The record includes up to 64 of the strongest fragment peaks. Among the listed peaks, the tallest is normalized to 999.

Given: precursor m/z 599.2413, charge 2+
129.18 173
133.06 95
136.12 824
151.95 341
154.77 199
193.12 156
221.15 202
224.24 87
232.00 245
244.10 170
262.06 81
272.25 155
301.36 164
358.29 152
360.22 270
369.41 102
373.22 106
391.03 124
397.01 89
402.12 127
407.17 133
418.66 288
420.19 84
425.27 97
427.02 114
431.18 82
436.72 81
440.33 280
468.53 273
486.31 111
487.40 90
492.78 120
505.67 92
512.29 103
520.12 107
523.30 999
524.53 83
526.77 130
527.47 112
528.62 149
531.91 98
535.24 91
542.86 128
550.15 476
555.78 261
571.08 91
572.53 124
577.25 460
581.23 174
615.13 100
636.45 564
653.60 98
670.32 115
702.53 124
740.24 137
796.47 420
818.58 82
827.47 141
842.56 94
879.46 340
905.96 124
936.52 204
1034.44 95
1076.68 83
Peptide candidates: {"YGT[Phospho]C[Carbamidomethyl]IYQGR": "99%"}
Modified residues: phosphorylation on T3 and carbamidomethylation on C4 | Formula: C48H73N14O18PS | Calculated mass: 1196.4686 Da | Error: -0.4 ppm | Intensity explained: 36% | Measured neutral mass: 1196.468 Da | Order not shown by the fragments: Q7-R9
Assignments: 193.12 [a2] | 221.15 [b2] | 360.22 [y3] | 402.12 [b3] | 523.30 [y4] | 550.15 [parent-H3PO4++] | 577.25 [b5-H3PO4] | 636.45 [y5] | 796.47 [y6] | 879.46 [y7-H3PO4] | 936.52 [y8-H3PO4] | 1034.44 [y8]

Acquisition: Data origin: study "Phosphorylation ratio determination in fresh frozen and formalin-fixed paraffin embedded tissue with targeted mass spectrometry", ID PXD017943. The analysed material came from Homo sapiens. Sample conditions: material: fresh frozen brain tissue; clinical group: glioblastoma multiforme. Spectra were acquired on Orbitrap Fusion Lumos. Expect fragment mass errors of up to 0.5 m/z.